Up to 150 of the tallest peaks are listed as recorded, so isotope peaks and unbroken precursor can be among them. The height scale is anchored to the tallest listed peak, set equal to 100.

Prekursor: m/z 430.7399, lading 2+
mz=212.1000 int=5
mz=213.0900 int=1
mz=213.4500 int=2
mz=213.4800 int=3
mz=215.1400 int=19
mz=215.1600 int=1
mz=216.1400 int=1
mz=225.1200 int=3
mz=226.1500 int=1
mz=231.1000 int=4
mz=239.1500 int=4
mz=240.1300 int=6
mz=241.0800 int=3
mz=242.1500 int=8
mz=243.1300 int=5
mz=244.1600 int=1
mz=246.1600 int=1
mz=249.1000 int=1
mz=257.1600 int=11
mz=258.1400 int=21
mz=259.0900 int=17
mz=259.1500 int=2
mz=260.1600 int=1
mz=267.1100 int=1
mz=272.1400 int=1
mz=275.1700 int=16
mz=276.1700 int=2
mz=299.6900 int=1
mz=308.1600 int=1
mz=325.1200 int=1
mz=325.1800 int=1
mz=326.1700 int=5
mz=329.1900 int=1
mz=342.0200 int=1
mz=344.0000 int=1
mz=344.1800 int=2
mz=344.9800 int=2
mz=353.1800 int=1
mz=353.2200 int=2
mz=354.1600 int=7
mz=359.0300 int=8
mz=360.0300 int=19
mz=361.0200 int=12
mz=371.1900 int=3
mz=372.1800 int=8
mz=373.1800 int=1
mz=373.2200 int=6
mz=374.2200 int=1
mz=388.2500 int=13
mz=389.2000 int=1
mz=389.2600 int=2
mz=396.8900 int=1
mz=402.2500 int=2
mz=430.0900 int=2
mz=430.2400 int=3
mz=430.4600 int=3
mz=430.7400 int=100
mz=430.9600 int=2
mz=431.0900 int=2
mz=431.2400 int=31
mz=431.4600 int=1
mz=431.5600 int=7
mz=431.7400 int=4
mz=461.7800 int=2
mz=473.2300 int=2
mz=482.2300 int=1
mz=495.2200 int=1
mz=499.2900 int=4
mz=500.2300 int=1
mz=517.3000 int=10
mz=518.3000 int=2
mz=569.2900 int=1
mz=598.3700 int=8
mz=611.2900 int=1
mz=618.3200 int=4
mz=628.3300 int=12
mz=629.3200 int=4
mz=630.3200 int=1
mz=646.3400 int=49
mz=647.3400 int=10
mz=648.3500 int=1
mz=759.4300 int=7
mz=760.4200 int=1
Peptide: TLEEIQK (highly likely)
Precursor mass error: +0.2 ppm
Bond coverage: 5 of 6
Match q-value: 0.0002
Measured neutral mass: 859.465 Da
Peak annotations: 275.1700 [y2+ +QK]; 388.2500 [y3+ +I]; 517.3000 [y4+ +E]; 259.1500 [y4++]; 646.3400 [y5+ +E]; 759.4300 [y6+ +L]; 215.1400 [b2+ +TL]; 344.1800 [b3+ +E]; 473.2300 [b4+ +E]; 257.1600 [y2-H2O+]; 258.1400 [y2-NH3+]; 499.2900 [y4-H2O+]; 628.3300 [y5-H2O+]; 629.3200 [y5-NH3+]; 326.1700 [b3-H2O+]; 430.7400 [precursor++]; 241.0800 [internal EE-H2O]; 242.1500 [internal IQ]; 259.0900 [internal EE]; 353.1800 [internal EIQ-H2O]; 371.1900 [internal EIQ]; 431.2400 [precursor++ M+1]; 431.7400 [precursor++ M+2]; 518.3000 [y4+ M+1]; 630.3200 [y5-NH3+ M+1]; 647.3400 [y5+ M+1]

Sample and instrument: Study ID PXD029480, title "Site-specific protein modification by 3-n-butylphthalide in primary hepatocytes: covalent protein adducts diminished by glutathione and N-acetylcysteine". Sample from Rattus norvegicus. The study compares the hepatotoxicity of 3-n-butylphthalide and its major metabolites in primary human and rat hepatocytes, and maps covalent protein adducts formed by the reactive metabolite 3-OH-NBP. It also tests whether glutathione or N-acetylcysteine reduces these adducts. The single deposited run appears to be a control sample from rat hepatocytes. The proteins had been digested by trypsin. MS used: Q Exactive HF-X.